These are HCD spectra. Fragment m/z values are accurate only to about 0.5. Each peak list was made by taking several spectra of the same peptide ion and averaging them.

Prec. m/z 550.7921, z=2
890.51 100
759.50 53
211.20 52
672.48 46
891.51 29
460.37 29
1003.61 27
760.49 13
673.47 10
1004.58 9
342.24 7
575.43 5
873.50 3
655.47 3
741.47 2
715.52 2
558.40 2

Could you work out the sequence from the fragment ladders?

The precursor has m/z 550.7921 and charge 2+, which gives a neutral mass of 1099.570 Da.

The y series goes from the C-terminus, and its starting value is water plus a proton (19.018):
y 460.37: +441.35 = a stretch of undetermined residues
y 575.43: +115.06 = D
y 672.48: +97.05 = P
y 759.50: +87.02 = S
y 890.51: +131.01 = M
y 1003.61: +113.10 = L/I
Step from the last y ion to MH+: 96.97 = P

b ladder, read from the N-terminal end, beginning with a proton (1.007):
b2 211.20: +210.19 = perhaps L/I + P (order unknown)
b3 342.24: +131.04 = M

From these steps alone: PLMSPD<441.35>. L = Leu or Ile.

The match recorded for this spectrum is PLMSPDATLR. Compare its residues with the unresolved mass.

The gap of 441.35 is ATLR, calculated 441.270.
Its calculated mass is 1099.570 Da, and the precursor gives 1099.570.

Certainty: confident
Fragment matches: 211.20 -> b2; 342.24 -> b3; 460.37 -> y4; 558.40 -> y5-NH3; 575.43 -> y5; 655.47 -> y6-NH3; 672.48 -> y6; 673.47 -> y6+i; 741.47 -> y7-H2O; 759.50 -> y7; 760.49 -> y7+i; 873.50 -> y8-NH3; 890.51 -> y8; 891.51 -> y8+i; 1003.61 -> y9; 1004.58 -> y9+i